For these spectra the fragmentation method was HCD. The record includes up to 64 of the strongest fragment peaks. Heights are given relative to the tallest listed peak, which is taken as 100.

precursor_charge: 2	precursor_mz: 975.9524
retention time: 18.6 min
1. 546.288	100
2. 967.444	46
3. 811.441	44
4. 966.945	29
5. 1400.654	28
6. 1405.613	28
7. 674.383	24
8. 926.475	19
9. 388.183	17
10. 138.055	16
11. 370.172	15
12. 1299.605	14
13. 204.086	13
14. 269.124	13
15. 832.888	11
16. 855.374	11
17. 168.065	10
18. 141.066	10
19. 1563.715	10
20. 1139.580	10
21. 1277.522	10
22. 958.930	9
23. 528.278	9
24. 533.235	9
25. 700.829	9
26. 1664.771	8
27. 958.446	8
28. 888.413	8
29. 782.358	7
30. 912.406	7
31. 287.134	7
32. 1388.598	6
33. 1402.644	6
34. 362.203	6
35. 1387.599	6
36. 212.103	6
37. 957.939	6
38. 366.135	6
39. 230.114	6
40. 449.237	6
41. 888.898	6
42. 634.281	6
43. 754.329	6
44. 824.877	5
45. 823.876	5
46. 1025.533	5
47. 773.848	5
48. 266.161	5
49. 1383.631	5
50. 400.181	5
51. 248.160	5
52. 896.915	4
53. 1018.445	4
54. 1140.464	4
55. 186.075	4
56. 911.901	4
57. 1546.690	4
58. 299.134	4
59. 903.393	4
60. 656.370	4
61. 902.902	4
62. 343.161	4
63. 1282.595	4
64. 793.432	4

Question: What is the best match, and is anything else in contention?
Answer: GTQTYTC[Carbamidomethyl]NVN[Deamidated]HKPSNTK (0.99)

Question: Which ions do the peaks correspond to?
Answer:
mz,ion
141.066,b2-H2O
212.103,int(TQ-H2O)
230.114,int(TQ)
248.160,y2
266.161,int(HK)
269.124,b3-H2O
287.134,b3
299.134,int(PSN)
362.203,y3
370.172,b4-H2O
388.183,b4
400.181,int(PSNT)
449.237,y4
528.278,y5-H2O
533.235,b5-H2O
546.288,y5
634.281,b6-H2O
656.370,y6-H2O
674.383,y6
700.829,y12^2
773.848,y13-NH3^2
782.358,y13^2
793.432,y7-H2O
811.441,y7
823.876,y14-H2O^2
832.888,y14^2
888.413,y15-NH3^2
896.915,y15^2
902.902,b16^2
926.475,y8
966.945,prec-H2O^2
967.444,prec-NH3^2
1025.533,y9
1139.580,y10
1140.464,b10
1277.522,b11
1282.595,y11-NH3
1299.605,y11
1383.631,y12-NH3
1387.599,b12-H2O
1388.598,b12-NH3
1400.654,y12
1405.613,b12
1546.690,y13-NH3
1563.715,y13
1664.771,y14

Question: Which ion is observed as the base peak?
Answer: m/z 546.288 is labelled y5, which refers to the last 5 residues (PSNTK), charge 1+.

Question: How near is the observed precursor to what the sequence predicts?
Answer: The deviation from the calculated m/z of 975.9523 is +0.1 ppm.

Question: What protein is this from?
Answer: Immunoglobulin heavy constant gamma 3 (IGHG3, P01860), residues 77 to 93.